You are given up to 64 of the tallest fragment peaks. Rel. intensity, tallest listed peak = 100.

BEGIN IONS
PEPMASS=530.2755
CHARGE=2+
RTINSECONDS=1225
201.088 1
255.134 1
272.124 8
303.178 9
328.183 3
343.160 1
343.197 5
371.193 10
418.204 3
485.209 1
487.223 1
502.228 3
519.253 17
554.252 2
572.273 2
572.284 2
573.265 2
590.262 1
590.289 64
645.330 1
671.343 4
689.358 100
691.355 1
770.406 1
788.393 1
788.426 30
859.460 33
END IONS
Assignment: AQ(+0.98)AVVATDGAR, 98%
Modifications: deamidation on Q2
Molecular formula: C43H74N14O17
Calculated monoisotopic mass: 1058.5356 Da
Backbone bonds with an ion: 7 of 10
Source protein: Zinc metalloprotease (D1632_04510, A0A3M7LD45)
Protein positions: 315-325
Species: Chryseobacterium nematophagum
Precursor neutral mass: 1058.536 Da
Order not fixed by the main ion series: A1-Q2, G9-R11
Fragment matches:
689.358 → y7
590.289 → y6
859.460 → y9
788.426 → y8
519.253 → y5
371.193 → b4
303.178 → y3
272.124 → b3
343.197 → a4
671.343 → y7-H2O
502.228 → y5-NH3
418.204 → y4
572.273 → y6-H2O
573.265 → y6-NH3
201.088 → b2

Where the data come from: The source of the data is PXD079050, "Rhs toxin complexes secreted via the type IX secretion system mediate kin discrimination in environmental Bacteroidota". Species of origin: Chryseobacterium nematophagum. The sample: material: culture supernatant (secreted proteins); genotype: wild type; time: overnight culture; extract: TCA precipitation. Proteolysis was carried out with trypsin. The mass spectrometer was timsTOF HT.